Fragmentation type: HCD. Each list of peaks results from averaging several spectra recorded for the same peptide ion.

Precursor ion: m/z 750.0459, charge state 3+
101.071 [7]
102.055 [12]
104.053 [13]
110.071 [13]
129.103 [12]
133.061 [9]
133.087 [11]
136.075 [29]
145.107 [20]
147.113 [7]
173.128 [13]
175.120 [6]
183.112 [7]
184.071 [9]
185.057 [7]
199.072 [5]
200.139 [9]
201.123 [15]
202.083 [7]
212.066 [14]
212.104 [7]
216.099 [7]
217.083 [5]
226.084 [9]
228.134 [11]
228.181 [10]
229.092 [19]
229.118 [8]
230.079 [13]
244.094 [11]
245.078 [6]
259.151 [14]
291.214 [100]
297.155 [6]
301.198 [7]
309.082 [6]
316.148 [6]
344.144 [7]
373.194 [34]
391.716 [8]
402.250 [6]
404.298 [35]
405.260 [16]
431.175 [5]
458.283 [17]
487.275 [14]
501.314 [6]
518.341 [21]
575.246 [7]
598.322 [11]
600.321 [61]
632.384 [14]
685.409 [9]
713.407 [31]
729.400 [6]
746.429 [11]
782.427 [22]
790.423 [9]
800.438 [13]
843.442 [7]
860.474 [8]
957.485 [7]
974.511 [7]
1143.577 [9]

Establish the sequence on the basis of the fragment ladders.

The precursor sits at m/z 750.0459 with charge 3+, so the neutral mass is 2247.116 Da.

We read the y series from the C-terminus, starting from water plus a proton (19.018):
y1 291.214: +272.196 = K(+144.10)
y2 404.298: +113.084 = L/I
y3 518.341: +114.043 = N
y4 632.384: +114.043 = N
y5 746.429: +114.045 = N
y6 860.474: +114.045 = N
y7 974.511: +114.037 = N
Remaining mass between the last y ion and MH+: 1273.61 = residues not identified by this step

b ladder (N-terminus first), start = proton (1.007):
b1 259.151: +258.144 = N with the terminal +144.10
b2 373.194: +114.043 = N
b4 600.321: +227.127 = a gap that fits A + R, or L/I + N, or Q + V (order open)
b5 713.407: +113.086 = L/I
b6 800.438: +87.031 = S
b? 1143.577: +343.139 = residues not identified by this step

Given the precursor mass, the b ion at 1143.577 and the y ion at 974.511 break bonds that are 131.04 apart: M

What the steps support is [iTRAQ4plex]-NN{227.127}LS{343.139}MNNNNNLK[iTRAQ4plex]; they leave the rest open. Leu and Ile weigh the same, so both are written L.

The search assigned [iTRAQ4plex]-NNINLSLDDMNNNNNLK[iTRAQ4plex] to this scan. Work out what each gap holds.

Gap 227.127 -> IN (227.127)
Gap 343.139 -> LDD (343.138)
Calculated mass 2247.116 Da; observed 2247.116 Da.

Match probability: 99%
Matched peaks: 291.214 (y1+) | 404.298 (y2+) | 518.341 (y3+) | 632.384 (y4+) | 746.429 (y5+) | 860.474 (y6+) | 974.511 (y7+) | 259.151 (b1+) | 373.194 (b2+) | 600.321 (b4+) | 713.407 (b5+) | 800.438 (b6+) | 1143.577 (b9+) | 501.314 (y3-NH3+) | 729.400 (y5-NH3+) | 843.442 (y6-NH3+) | 957.485 (y7-NH3+) | 782.427 (b6-H2O+) | 458.283 (a3+) | 685.409 (a5+) | 173.128 (internal-LS-CO) | 183.112 (internal-LS-H2O) | 200.139 (internal-NI-CO) | 201.123 (internal-LS) | 228.134 (internal-NI) | 229.092 (internal-NN) | 229.118 (internal-LD) | 316.148 (internal-SLD) | 344.144 (internal-LDD) | 431.175 (internal-SLDD) | 104.053 (M immonium) | 145.107 (cleaved tag)